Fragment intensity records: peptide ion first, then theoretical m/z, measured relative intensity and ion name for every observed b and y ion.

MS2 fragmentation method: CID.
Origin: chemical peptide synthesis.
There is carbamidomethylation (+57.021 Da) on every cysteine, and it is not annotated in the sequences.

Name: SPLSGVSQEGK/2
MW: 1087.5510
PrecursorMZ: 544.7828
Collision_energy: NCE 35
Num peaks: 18
185.092 7 b2
204.134 8 y2
298.176 20 b3
333.177 8 y3
385.208 21 b4
442.230 7 b5
452.740 25 y9++
461.235 9 y4
501.267 36 y10++
548.267 2 y5
628.330 4 b7
647.336 17 y6
704.357 77 y7
756.389 4 b8
791.389 100 y8
885.431 15 b9
904.473 31 y9
942.453 3 b10

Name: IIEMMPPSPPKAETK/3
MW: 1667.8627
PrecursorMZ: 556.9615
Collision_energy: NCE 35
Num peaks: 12
227.175 8 b2
248.160 1 y2
356.218 3 b3
385.724 1 y7++
487.258 2 b4
526.293 25 y10++
591.813 9 y11++
618.299 4 b5
657.333 13 y12++
711.362 2 b13++
721.855 100 y13++
778.397 6 y14++

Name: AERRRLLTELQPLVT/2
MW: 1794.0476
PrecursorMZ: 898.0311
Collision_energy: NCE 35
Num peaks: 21
357.188 2 b3
429.271 5 y4
513.289 6 b4
563.328 10 b9++
619.870 3 b10++
669.390 5 b5
670.413 5 y6
683.899 13 b11++
719.941 6 y12++
732.426 2 b12++
782.474 3 b6
788.968 38 b13++
797.991 100 y13++
799.456 10 y7
838.502 75 b14++
862.513 5 y14++
1125.649 5 b9
1238.733 5 b10
1282.773 11 y11
1366.791 3 b11
1438.874 3 y12

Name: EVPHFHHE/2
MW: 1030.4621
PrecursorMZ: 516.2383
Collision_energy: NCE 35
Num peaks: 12
229.118 4 b2
285.119 5 y2
353.656 4 y5++
402.183 100 y6++
422.178 3 y3
442.712 6 b7++
451.717 11 y7++
463.230 2 b4
569.247 5 y4
706.306 2 y5
747.357 2 b6
803.358 15 y6

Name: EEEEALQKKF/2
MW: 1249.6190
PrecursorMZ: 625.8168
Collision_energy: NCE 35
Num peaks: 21
259.092 34 b2
294.181 43 y2
367.732 14 y6++
388.135 8 b3
422.276 42 y3
432.253 17 y7++
479.230 6 b8++
496.774 69 y8++
517.178 7 b4
543.277 100 b9++
550.335 36 y4
561.295 49 y9++
588.215 10 b5
663.419 41 y5
701.299 20 b6
734.456 56 y6
829.357 24 b7
863.499 35 y7
957.452 15 b8
992.541 23 y8
1085.547 9 b9

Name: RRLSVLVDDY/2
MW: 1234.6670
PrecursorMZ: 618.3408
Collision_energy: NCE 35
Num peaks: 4
363.243 2 b6++
412.777 5 b7++
470.290 84 b8++
527.804 100 b9++

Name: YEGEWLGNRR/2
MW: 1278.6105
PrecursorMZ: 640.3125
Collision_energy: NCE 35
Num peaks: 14
293.113 6 b2
350.135 3 b3
401.228 36 y6++
465.749 2 y7++
479.177 3 b4
494.260 100 y8++
502.284 4 y4
558.781 3 y9++
615.369 3 y5
665.257 1 b5
778.341 2 b6
801.448 2 y6
987.512 3 y8
1105.506 6 b9

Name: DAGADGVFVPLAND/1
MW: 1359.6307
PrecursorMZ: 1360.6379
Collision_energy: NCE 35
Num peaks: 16
529.262 100 y5
586.247 2 b7
628.330 17 y6
733.315 9 b8
775.398 13 y7
832.384 83 b9
874.467 1 y8
929.436 1 b10
931.488 7 y9
1042.520 15 b11
1046.515 2 y10
1113.557 37 b12
1117.552 2 y11
1174.574 7 y12
1227.600 16 b13
1245.611 2 y13

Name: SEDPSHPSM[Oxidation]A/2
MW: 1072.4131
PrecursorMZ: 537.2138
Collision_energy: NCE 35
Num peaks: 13
217.082 56 b2
237.090 6 y2
332.109 74 b3
371.663 3 y7++
421.175 51 y4
429.162 17 b4
492.690 39 b9++
516.194 3 b5
645.266 7 y6
653.253 62 b6
742.319 81 y7
837.337 7 b8
857.346 100 y8

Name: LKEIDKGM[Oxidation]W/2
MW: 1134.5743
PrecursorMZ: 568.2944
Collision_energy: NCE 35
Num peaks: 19
205.097 7 y1
242.186 26 b2
352.133 2 y2
364.221 2 b6++
371.229 19 b3
392.732 2 b7++
409.154 4 y3
447.705 6 y7++
466.250 19 b8++
484.313 11 b4
511.752 39 y8++
537.249 54 y4
599.340 14 b5
652.276 25 y5
727.435 8 b6
765.360 31 y6
784.456 4 b7
894.403 100 y7
931.492 10 b8

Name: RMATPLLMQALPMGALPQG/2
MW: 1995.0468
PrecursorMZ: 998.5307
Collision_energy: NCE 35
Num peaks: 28
301.151 24 y3
414.235 6 y4
460.234 3 b4
542.293 2 y6
670.370 5 b6
673.334 15 y7
727.888 6 b13++
756.398 3 b14++
770.387 81 y8
783.455 16 b7
791.917 13 b15++
848.459 21 b16++
883.471 15 y9
896.985 5 b17++
914.495 16 b8
954.508 11 y10
961.015 19 b18++
1042.554 10 b9
1082.566 8 y11
1113.591 11 b10
1213.607 6 y12
1226.675 100 b11
1323.728 10 b12
1326.691 2 y13
1454.768 8 b13
1536.828 5 y15
1582.827 11 b15
1695.911 61 b16

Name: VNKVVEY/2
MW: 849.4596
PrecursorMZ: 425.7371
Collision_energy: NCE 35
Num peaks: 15
182.081 85 y1
214.119 15 b2
270.679 2 b5++
311.124 19 y2
319.181 7 y5++
335.200 18 b6++
342.214 6 b3
376.203 1 y6++
410.192 16 y3
441.282 12 b4
509.261 10 y4
540.350 38 b5
637.356 40 y5
669.393 100 b6
751.398 25 y6